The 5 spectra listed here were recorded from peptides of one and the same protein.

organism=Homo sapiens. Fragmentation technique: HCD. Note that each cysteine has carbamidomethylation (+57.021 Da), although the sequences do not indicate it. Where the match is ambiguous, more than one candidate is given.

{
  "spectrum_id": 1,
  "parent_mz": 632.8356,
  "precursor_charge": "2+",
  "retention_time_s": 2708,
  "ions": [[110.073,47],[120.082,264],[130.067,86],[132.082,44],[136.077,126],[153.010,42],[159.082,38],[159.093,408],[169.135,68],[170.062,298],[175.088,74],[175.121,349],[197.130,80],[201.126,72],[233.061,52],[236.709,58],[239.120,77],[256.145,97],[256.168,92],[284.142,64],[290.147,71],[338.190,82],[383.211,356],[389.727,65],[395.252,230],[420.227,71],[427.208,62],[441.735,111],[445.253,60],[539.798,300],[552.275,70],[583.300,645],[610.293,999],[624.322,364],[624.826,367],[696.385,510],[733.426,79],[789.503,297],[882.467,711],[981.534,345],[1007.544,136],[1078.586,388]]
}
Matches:
* WPVWLGVHDR (confidence 0.99)
Annotated peaks:
110.073 → Imm-H
159.093 → Imm-W
169.135 → int PV-28
175.121 → y1
197.130 → int PV
256.145 → a2
284.142 → b2
290.147 → y2
383.211 → b3
427.208 → y3
441.735 → y7(2+)
539.798 → y9(2+)
583.300 → y5
624.322 → p-17(2+)
624.826 → p-17(2+) M+1
696.385 → y6
882.467 → y7
981.534 → y8
1078.586 → y9

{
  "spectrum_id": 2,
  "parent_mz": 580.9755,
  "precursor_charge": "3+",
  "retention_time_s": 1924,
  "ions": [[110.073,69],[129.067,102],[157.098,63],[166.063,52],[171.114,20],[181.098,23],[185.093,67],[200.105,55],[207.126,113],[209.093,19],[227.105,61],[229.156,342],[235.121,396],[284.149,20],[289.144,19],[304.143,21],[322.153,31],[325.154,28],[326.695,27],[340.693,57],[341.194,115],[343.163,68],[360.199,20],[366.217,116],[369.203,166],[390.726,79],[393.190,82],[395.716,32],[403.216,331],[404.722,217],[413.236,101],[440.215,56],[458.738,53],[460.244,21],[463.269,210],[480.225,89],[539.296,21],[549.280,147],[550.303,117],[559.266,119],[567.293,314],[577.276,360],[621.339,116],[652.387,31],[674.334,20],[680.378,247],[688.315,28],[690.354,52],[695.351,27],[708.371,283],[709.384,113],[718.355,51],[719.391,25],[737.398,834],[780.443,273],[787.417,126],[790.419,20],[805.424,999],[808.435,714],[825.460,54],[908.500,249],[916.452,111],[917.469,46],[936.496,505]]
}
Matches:
* SPRPELGAQPSASPHPL (confidence 0.99)
Annotated peaks:
110.073 → Imm-H
129.067 → int GA
157.098 → a2
171.114 → int LG
185.093 → b2
200.105 → int AQ
207.126 → int PH-28
209.093 → int PE-18
227.105 → int PE
229.156 → y2
235.121 → int PH
284.149 → b5(2+)
304.143 → int SPH-18
322.153 → int SPH
340.693 → b6(2+)
341.194 → b3
343.163 → int PSAS
360.199 → b7-18(2+)
366.217 → y3
369.203 → b7(2+)
393.190 → int ASPH
395.716 → b8-18(2+)
403.216 → y8(2+)
404.722 → b8(2+)
440.215 → int PSASP
463.269 → y4
539.296 → a5
549.280 → b5-18
550.303 → y5
567.293 → b5
577.276 → int PSASPH
621.339 → y6
680.378 → b6
708.371 → y7
719.391 → b7-18
737.398 → b7
780.443 → a8
787.417 → y8-18
790.419 → b8-18
805.424 → y8
808.435 → b8
908.500 → a9
916.452 → y9-17
936.496 → b9

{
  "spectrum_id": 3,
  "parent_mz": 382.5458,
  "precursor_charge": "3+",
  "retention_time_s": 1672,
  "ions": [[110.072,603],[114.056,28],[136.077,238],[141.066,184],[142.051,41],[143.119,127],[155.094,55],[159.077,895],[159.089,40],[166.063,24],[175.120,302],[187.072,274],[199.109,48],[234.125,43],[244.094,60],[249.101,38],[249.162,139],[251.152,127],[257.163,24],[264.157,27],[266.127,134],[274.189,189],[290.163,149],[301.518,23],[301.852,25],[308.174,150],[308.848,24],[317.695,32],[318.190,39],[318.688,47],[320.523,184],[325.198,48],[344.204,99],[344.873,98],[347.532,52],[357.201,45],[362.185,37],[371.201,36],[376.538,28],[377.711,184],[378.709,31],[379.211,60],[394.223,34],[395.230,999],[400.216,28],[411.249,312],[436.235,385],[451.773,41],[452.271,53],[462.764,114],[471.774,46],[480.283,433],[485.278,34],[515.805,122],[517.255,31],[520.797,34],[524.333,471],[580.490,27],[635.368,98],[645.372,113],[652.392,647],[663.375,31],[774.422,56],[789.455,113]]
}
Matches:
* DAGLHQLHVR (confidence 0.99)
Annotated peaks:
110.072 → Imm-H
159.077 → a2
175.120 → y1
187.072 → b2
244.094 → b3
251.152 → int LH
257.163 → y2-17
266.127 → int HQ
274.189 → y2
301.518 → y7(3+)
301.852 → y7(3+) M+1
308.174 → int GLH
318.190 → y5-17(2+)
320.523 → y8(3+)
344.204 → y9(3+)
379.211 → int LHQ
394.223 → y3-17
395.230 → y6(2+)
411.249 → y3
436.235 → int GLHQ
451.773 → y7(2+)
471.774 → y8-17(2+)
480.283 → y8(2+)
515.805 → y9(2+)
524.333 → y4
635.368 → y5-17
652.392 → y5
789.455 → y6

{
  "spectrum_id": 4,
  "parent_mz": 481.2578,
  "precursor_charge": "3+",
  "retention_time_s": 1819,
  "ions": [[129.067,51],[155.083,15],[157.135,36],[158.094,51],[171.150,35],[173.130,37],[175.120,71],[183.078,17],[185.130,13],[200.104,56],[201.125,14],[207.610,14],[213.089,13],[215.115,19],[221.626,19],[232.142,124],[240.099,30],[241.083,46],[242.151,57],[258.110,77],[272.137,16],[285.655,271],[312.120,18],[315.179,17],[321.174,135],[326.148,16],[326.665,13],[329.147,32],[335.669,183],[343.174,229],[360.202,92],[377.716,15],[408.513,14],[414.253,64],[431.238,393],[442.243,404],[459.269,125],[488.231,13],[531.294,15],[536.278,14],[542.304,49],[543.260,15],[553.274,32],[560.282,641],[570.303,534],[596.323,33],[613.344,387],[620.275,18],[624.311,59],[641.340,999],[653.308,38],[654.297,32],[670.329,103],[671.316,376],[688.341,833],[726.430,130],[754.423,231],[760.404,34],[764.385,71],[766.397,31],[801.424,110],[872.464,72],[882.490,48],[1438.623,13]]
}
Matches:
* RDAVQALQEAQGR (confidence 0.99)
Annotated peaks:
157.135 → int AL-28
158.094 → y1-17
175.120 → y1
185.130 → int AL
200.104 → int QA
207.610 → y4-17(2+)
215.115 → y2-17
221.626 → b4(2+)
232.142 → y2
240.099 → int QE-18
242.151 → int LQ
258.110 → int QE
272.137 → b2
285.655 → b5(2+)
315.179 → a3
321.174 → b6(2+)
326.148 → b3-17
329.147 → int QEA
335.669 → y6-18(2+)
343.174 → b3
360.202 → y3
377.716 → b7(2+)
431.238 → y4
442.243 → b4
542.304 → a5
543.260 → y5-17
553.274 → b5-17
560.282 → y5
570.303 → b5
613.344 → a6
624.311 → b6-17
641.340 → b6
670.329 → y6-18
671.316 → y6-17
688.341 → y6
726.430 → a7
754.423 → b7
801.424 → y7
872.464 → y8
882.490 → b8

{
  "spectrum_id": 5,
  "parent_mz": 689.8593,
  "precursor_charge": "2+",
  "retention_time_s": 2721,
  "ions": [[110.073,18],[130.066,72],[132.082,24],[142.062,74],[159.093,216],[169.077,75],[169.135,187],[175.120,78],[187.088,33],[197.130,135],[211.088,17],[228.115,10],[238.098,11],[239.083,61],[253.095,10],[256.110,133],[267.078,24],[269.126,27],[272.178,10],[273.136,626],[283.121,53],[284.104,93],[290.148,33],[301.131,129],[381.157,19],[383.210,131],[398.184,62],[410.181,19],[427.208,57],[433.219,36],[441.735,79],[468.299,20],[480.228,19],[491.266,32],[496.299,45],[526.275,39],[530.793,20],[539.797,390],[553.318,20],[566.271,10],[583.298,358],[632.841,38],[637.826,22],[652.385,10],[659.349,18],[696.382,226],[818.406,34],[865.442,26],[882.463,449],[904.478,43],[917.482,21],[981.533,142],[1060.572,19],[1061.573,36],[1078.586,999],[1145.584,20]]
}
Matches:
* NWPVWLGVHDR (confidence 0.99)
Annotated peaks:
110.073 → Imm-H
159.093 → Imm-W
169.135 → int PV-28
175.120 → y1
197.130 → int PV
253.095 → int HD
273.136 → a2
283.121 → b2-18
284.104 → b2-17
290.148 → y2
301.131 → b2
381.157 → b3-17
383.210 → int WPV
398.184 → b3
410.181 → y3-17
427.208 → y3
433.219 → y7-17(2+)
441.735 → y7(2+)
480.228 → b4-17
491.266 → y8(2+)
526.275 → y4
530.793 → y9-18(2+)
539.797 → y9(2+)
553.318 → int PVWLG
566.271 → y5-17
583.298 → y5
632.841 → y10(2+)
652.385 → int PVWLGV
696.382 → y6
865.442 → y7-17
882.463 → y7
981.533 → y8
1060.572 → y9-18
1078.586 → y9

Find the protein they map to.
C-type lectin domain family 11 member A (CLEC11A, Q9Y240).

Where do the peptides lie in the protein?
DAGLHQLHVR (119-128), RDAVQALQEAQGR (154-166), NWPVWLGVHDR (235-245), WPVWLGVHDR (236-245), SPRPELGAQPSASPHPL (267-283).

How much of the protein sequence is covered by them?
16%, that is 51 of 323 residues.